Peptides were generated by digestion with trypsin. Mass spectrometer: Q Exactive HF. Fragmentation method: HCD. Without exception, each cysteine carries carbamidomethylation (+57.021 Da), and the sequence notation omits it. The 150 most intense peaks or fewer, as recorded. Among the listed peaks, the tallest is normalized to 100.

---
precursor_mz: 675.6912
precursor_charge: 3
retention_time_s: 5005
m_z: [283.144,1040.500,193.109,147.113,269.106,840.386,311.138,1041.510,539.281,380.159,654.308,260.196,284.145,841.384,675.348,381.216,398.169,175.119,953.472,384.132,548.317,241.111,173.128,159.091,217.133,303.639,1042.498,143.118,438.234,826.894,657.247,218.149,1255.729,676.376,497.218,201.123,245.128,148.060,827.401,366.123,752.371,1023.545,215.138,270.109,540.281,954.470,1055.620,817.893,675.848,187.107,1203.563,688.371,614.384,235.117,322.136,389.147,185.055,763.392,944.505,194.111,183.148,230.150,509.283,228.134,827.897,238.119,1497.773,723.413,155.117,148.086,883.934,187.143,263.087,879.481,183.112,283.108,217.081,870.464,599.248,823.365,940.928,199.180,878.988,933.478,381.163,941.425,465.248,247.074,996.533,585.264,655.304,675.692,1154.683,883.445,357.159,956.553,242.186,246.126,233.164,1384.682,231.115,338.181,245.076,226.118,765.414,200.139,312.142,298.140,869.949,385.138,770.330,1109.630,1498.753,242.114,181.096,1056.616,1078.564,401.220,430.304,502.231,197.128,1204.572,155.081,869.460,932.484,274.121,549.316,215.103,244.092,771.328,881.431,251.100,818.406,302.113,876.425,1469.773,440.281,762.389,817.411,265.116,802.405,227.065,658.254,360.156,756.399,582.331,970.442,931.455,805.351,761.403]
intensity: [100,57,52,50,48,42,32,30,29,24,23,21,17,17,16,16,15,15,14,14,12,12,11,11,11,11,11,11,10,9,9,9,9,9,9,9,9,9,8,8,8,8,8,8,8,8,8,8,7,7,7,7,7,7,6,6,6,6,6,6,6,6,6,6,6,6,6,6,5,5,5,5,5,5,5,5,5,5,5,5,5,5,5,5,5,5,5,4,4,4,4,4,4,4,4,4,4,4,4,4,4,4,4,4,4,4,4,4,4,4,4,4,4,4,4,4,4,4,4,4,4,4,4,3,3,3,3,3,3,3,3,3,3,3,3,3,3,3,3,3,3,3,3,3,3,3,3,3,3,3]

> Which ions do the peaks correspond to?
147.11 y1, 260.20 y2, 187.14 y3^2+, 614.38 y6, 956.55 y9, 1055.62 y10, 1154.68 y11, 1255.73 y12, 878.99 y16^2+, 944.51 y17^2+, 269.11 b2, 384.13 b3, 497.22 b4, 657.25 b5, 770.33 b6, 970.44 b8, 826.89 b15^2+, 883.45 b16^2+, 242.19 y2-H2O, 870.46 y16-NH3^2+, 366.12 b3-H2O, 817.89 b15-H2O^2+, 931.46 b17-NH3^2+, 241.11 a2, 675.69 prec^3+, 226.12 internal APG, 242.11 internal PGS, 360.16 internal MDL, 389.15 internal DLC, 502.23 internal DLCL, 270.11 b2 isotope, 385.14 b3 isotope, 658.25 b5 isotope, 771.33 b6 isotope, 827.40 b15^2+ isotope, 827.90 b15^2+ 2nd isotope, 1056.62 y10 isotope

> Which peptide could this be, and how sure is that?
HMDLCLTVVDRAPGSLIK, probability 99%

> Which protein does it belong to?
Polypeptide N-acetylgalactosaminyltransferase 2 (GALNT2, Q10471, Homo sapiens), residues 492 to 509.

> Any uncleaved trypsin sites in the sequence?
1 found, after R11.